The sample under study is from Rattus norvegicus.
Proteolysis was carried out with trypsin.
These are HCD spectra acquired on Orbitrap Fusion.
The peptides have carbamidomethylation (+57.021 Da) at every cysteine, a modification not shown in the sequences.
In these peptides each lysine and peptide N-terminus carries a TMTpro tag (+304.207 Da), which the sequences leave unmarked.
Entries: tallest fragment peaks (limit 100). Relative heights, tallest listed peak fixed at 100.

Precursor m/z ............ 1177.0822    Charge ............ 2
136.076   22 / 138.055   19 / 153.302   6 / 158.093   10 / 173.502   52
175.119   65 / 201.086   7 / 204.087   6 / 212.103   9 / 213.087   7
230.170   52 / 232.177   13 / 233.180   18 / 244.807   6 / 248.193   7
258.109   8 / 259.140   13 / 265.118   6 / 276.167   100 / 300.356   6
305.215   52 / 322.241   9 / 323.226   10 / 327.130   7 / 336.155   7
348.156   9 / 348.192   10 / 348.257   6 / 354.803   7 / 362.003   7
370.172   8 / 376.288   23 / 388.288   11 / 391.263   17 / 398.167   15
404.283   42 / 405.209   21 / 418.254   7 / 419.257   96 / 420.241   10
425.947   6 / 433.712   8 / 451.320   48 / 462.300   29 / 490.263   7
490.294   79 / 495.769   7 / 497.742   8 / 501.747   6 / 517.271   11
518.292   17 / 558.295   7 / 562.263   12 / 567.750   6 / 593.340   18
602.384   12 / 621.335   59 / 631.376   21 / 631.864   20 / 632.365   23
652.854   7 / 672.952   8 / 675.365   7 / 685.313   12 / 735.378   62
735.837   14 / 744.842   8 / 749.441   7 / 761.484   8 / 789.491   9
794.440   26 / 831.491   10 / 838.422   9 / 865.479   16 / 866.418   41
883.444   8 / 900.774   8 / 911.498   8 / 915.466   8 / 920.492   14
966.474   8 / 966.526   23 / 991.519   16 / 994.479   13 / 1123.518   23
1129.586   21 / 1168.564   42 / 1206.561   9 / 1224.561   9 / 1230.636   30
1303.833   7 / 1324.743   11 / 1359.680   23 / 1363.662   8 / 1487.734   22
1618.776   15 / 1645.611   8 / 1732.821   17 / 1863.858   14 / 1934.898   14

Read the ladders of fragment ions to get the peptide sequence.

Precursor m/z 1177.0822 at 2+ works out to 2352.150 Da neutral mass.

The y ladder begins at 19.018 (water plus a proton) and is read from the C-terminus:
y1 175.119: +156.101 = R
y2 276.167: +101.048 = T
y3 405.209: +129.042 = E
y4 518.292: +113.083 = L/I
y5 631.376: +113.084 = L/I
y6 794.440: +163.064 = Y
y7 865.479: +71.039 = A
y8 966.526: +101.047 = T
y9 1129.586: +163.060 = Y
y10 1230.636: +101.050 = T
y11 1359.680: +129.044 = E
y12 1487.734: +128.054 = Q
y13 1618.776: +131.042 = M
y14 1732.821: +114.045 = N
y15 1863.858: +131.037 = M
y16 1934.898: +71.040 = A
Subtracting the last y ion from MH+: 418.26 = N with the terminal +304.21

We read the b series from the N-terminus, starting from a proton (1.007):
b1 419.257: +418.250 = N with the terminal +304.21
b2 490.294: +71.037 = A
b3 621.335: +131.041 = M
b4 735.378: +114.043 = N
b5 866.418: +131.040 = M
b6 994.479: +128.061 = Q
b7 1123.518: +129.039 = E
b8 1224.561: +101.043 = T

For the matched peptide, NAMNMQETYTAYLIETR, the calculated mass is 2352.141 Da. The mass differences alone cannot distinguish L from I.

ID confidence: confident
Peak annotations: 276.167 y2; 419.257 b1; 490.294 b2; 175.119 y1; 735.378 b4; 621.335 b3; 305.215 tag ion; 1168.564 precursor-NH3²⁺; 866.418 b5; 1230.636 y10; 462.300 a2; 794.440 y6; 966.526 y8; 1359.680 y11; 1123.518 b7; 1487.734 y12; 136.076 immonium Y; 1129.586 y9; 405.209 y3; 631.376 y5; 593.340 a3; 518.292 y4; 1732.821 y14; 391.263 a1; 865.479 y7; 1618.776 y13; 1863.858 y15; 1934.898 y16; 259.140 y2-NH3; 994.479 b6; 158.093 y1-NH3; 348.192 internal AYL; 1206.561 b8-H2O; 838.422 a5; 1224.561 b8; 258.109 internal QE; 336.155 internal YTA; 265.118 internal TY